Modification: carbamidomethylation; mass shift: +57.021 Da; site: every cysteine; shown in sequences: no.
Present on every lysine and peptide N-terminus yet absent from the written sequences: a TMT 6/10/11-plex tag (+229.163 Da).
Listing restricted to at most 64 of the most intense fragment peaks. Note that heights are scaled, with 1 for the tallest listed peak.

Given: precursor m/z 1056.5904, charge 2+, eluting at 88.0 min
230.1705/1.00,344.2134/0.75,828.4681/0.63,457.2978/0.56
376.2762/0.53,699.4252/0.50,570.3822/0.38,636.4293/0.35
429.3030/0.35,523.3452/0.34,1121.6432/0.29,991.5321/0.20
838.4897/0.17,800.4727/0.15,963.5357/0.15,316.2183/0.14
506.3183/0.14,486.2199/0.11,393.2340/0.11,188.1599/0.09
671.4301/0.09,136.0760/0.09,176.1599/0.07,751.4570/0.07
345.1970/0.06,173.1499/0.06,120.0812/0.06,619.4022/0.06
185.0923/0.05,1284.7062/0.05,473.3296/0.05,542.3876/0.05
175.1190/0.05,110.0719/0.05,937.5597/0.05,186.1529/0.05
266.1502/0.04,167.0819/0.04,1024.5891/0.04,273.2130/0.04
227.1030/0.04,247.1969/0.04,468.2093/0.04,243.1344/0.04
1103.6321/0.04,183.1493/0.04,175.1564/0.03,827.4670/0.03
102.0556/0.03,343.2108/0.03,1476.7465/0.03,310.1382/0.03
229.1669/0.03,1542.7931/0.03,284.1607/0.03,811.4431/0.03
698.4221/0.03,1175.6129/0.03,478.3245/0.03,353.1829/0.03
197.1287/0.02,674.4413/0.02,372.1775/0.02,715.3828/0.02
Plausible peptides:
* NILEEYPSVSDIFK | 0.99
PTMs: only the fixed ones
Molecular formula: C92[13C]8H156N18[15N]2O29
Matched intensity: 87%
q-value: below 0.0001
Protein match: Sacsin (Sacs, Q9JLC8)
Organism: Mus musculus
Ions assigned:
- 102.06: imm(E)
- 120.08: imm(F)
- 136.08: imm(Y)
- 167.08: internal PS-18
- 185.09: internal PS
- 230.17: intact tag
- 243.13: internal LE
- 266.15: internal PSV-18
- 284.16: internal PSV
- 316.22: a1
- 344.21: b1
- 372.18: internal LEE
- 376.28: y1
- 429.30: a2
- 457.30: b2
- 486.22: internal PSVSD
- 506.32: y2-17
- 523.35: y2
- 542.39: a3
- 570.38: b3
- 619.40: y3-17
- 636.43: y3
- 671.43: a4
- 699.43: b4
- 751.46: y4
- 800.47: a5
- 811.44: b5-17
- 828.47: b5
- 838.49: y5
- 937.56: y6
- 963.54: a6
- 991.53: b6
- 1024.59: y7
- 1103.63: y8-18
- 1121.64: y8
- 1175.61: b8
- 1284.71: y9
- 1476.75: b11
- 1542.79: y11

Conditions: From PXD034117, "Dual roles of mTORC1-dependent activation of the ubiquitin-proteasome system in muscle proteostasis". Organism of origin: Mus musculus. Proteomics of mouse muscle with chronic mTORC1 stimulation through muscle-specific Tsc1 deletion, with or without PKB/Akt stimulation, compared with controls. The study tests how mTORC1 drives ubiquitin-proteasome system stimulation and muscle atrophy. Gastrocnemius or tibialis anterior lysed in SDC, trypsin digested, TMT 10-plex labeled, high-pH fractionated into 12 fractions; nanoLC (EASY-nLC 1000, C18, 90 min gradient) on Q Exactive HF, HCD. Sample conditions: material: skeletal muscle. The sample was digested using trypsin. The mass spectrometer used for acquisition was Q Exactive HF.